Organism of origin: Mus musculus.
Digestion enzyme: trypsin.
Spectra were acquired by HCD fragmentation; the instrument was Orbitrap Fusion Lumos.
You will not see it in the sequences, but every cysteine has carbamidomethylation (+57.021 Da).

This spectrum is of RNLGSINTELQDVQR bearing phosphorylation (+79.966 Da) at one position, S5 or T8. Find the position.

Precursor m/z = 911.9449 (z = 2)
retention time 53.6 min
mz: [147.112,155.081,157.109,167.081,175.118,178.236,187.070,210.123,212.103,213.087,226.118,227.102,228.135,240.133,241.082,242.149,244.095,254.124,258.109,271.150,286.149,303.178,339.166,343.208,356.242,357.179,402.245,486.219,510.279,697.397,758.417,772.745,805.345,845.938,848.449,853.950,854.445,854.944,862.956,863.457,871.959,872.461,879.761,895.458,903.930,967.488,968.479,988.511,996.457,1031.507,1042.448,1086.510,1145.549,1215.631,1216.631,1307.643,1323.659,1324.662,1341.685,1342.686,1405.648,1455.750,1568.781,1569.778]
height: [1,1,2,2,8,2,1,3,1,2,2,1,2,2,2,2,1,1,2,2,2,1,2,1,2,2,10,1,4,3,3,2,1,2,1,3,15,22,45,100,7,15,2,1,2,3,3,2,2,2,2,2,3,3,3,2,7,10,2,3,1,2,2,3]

The modification sits at S5, so the peptide is RNLGS(ph)INTELQDVQR. The modification must be on S5, not on T8, to fit y8 at 988.511 and y10 at 1215.631.

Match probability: 99%
Ions assigned: 862.956 (precursor-H3PO4++), 1324.662 (b12-H3PO4 isotope), 402.245 (y3), 175.118 (y1), 1323.659 (b12-H3PO4), 510.279 (b5-H3PO4), 758.417 (y6), 967.488 (b9-H3PO4), 1342.686 (y12-H3PO4 isotope), 1216.631 (y10 isotope), 1215.631 (y10), 1569.778 (y14-H3PO4 isotope), 357.179 (int(LQD)), 1568.781 (y14-H3PO4), 1341.685 (y12-H3PO4), 988.511 (y8), 286.149 (y2-NH3), 356.242 (a3), 157.109 (y1-H2O), 271.150 (b2), 486.219 (int(ELQD)), 254.124 (b2-NH3), 303.178 (y2)